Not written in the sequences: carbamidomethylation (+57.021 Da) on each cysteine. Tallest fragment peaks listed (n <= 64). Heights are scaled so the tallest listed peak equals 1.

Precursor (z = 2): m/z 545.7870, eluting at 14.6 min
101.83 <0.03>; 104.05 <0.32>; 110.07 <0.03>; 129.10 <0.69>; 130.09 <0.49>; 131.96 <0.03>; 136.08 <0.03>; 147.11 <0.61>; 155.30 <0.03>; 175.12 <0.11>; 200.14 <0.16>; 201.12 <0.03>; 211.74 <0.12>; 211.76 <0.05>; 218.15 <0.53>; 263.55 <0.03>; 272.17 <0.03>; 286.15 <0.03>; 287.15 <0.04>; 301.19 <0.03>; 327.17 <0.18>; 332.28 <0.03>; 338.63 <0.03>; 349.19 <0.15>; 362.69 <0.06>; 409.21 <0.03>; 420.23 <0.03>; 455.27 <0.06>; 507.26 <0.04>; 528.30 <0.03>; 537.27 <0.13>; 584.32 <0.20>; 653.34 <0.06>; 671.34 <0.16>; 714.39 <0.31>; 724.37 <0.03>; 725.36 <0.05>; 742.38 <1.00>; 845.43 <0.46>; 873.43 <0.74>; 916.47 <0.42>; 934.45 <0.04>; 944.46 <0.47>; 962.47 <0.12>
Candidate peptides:
* RVAQESAMAK, 0.99
Mods: none
Elemental formula: C44H79N15O15S
Precursor mass error: -0.6 ppm
Cleavages seen: 7 of 9
Precursor neutral mass: 1089.559 Da
Residues the ladder does not order: V2-Q4
Annotated peaks:
101.83 <0.03> unassigned; 104.05 <0.32> Imm-M; 110.07 <0.03> unassigned; 129.10 <0.69> y1-H2O; 130.09 <0.49> y1-NH3; 131.96 <0.03> unassigned; 136.08 <0.03> unassigned; 147.11 <0.61> y1; 155.30 <0.03> unassigned; 175.12 <0.11> unassigned; 200.14 <0.16> y2-H2O; 201.12 <0.03> y2-NH3; 211.74 <0.12> unassigned; 211.76 <0.05> unassigned; 218.15 <0.53> y2; 263.55 <0.03> unassigned; 272.17 <0.03> unassigned; 286.15 <0.03> unassigned; 287.15 <0.04> unassigned; 301.19 <0.03> unassigned; 327.17 <0.18> b6-H2O 2+; 332.28 <0.03> unassigned; 338.63 <0.03> unassigned; 349.19 <0.15> y3; 362.69 <0.06> b7-H2O 2+; 409.21 <0.03> unassigned; 420.23 <0.03> y4; 455.27 <0.06> b4; 507.26 <0.04> y5; 528.30 <0.03> unassigned; 537.27 <0.13> precursor-NH3 2+; 584.32 <0.20> b5; 653.34 <0.06> b6-H2O; 671.34 <0.16> b6; 714.39 <0.31> a7; 724.37 <0.03> b7-H2O; 725.36 <0.05> b7-NH3; 742.38 <1.00> b7; 845.43 <0.46> a8; 873.43 <0.74> b8; 916.47 <0.42> y9-H2O; 934.45 <0.04> y9; 944.46 <0.47> b9; 962.47 <0.12> unassigned

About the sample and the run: The sample was prepared from Clostridioides difficile 630. Digestion of the proteins employed trypsin. Tandem mass spectra were obtained on Q Exactive HF by means of HCD fragmentation.